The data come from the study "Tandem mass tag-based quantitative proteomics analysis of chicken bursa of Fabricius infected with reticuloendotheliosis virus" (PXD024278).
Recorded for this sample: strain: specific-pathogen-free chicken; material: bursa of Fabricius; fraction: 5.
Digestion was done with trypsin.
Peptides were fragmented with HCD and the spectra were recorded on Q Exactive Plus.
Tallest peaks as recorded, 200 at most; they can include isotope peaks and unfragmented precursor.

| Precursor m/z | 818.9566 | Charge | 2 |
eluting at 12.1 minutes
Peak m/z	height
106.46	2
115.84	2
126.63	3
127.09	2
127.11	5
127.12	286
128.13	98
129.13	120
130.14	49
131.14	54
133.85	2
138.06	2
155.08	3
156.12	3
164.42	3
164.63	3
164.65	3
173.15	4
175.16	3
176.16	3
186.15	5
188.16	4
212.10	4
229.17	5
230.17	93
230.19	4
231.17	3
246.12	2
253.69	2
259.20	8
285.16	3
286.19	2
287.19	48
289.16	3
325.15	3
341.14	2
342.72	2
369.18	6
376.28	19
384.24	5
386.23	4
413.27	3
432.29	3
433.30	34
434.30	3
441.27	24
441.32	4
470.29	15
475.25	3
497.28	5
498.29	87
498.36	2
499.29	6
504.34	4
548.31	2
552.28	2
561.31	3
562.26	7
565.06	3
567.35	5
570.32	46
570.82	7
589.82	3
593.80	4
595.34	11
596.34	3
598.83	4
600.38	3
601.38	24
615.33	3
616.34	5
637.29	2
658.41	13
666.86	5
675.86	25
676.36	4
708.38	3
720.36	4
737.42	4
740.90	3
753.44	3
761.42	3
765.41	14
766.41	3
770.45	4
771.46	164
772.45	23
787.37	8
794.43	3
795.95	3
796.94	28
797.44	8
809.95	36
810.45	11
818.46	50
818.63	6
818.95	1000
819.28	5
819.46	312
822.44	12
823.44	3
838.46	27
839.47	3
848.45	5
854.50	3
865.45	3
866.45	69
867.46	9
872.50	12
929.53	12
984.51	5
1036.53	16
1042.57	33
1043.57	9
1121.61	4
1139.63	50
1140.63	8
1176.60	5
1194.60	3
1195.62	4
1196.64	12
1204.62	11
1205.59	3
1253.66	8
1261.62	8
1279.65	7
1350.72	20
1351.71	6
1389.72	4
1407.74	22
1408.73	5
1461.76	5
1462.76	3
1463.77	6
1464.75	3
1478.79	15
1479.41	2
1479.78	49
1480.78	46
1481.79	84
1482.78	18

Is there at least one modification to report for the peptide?
Yes, this peptide has a TMT 6/10/11-plex tag on the N-terminus, oxidation on P6, oxidation on P9 and a TMT 6/10/11-plex tag on K14.

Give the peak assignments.
127.09 -> internal PG-CO; 127.12 -> reporter; 128.13 -> reporter; 129.13 -> reporter; 130.14 -> reporter; 131.14 -> reporter; 155.08 -> internal PG; 212.10 -> internal PGG; 230.17 -> tag ion; 231.17 -> tag ion 13C; 259.20 -> a1; 287.19 -> b1; 325.15 -> internal GGPP[Oxidation]; 369.18 -> internal PP[Oxidation]GT; 376.28 -> y1; 384.24 -> b2; 413.27 -> a3; 433.30 -> y2; 434.30 -> y2 13C; 441.27 -> b3; 470.29 -> a4; 498.29 -> b4; 499.29 -> b4 13C; 504.34 -> y3; 561.31 -> y10-H2O++; 567.35 -> a5; 570.32 -> y10++; 570.82 -> y10++ 13C; 589.82 -> y11-H2O++; 595.34 -> b5; 598.83 -> y11++; 601.38 -> y4; 658.41 -> y5; 666.86 -> y13-H2O++; 675.86 -> y13++; 676.36 -> y13++ 13C; 737.42 -> a7; 765.41 -> b7; 766.41 -> b7 13C; 771.46 -> y6; 772.45 -> y6 13C; 809.95 -> precursor-H2O++; 810.45 -> precursor-H2O++ 13C; 818.95 -> precursor++; 819.46 -> precursor++ 13C; 838.46 -> a8; 839.47 -> a8 13C; 848.45 -> b8-H2O; 854.50 -> y7-H2O; 866.45 -> b8; 867.46 -> b8 13C; 872.50 -> y7; 929.53 -> y8; 1036.53 -> b10; 1042.57 -> y9; 1043.57 -> y9 13C; 1121.61 -> y10-H2O; 1139.63 -> y10; 1140.63 -> y10 13C; 1196.64 -> y11; 1204.62 -> b12; 1253.66 -> y12; 1261.62 -> b13; 1350.72 -> y13

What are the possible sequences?
1. [TMT6plex]-GPGGPP[Oxidation]GTP[Oxidation]GPAGK[TMT6plex] | 90%

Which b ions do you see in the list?
b1, b2, b3, b4, b5, b7, b8, b10, b12 and b13.

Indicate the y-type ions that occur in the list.
y1, y2, y3, y4, y5, y6, y7, y8, y9, y10, y11, y12 and y13.

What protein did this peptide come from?
Collagen alpha-1(III) chain (Fragments) (COL3A1, P12105), residues 596 to 609.

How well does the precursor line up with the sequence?
Error 0.0 ppm vs. calculated m/z 818.9566.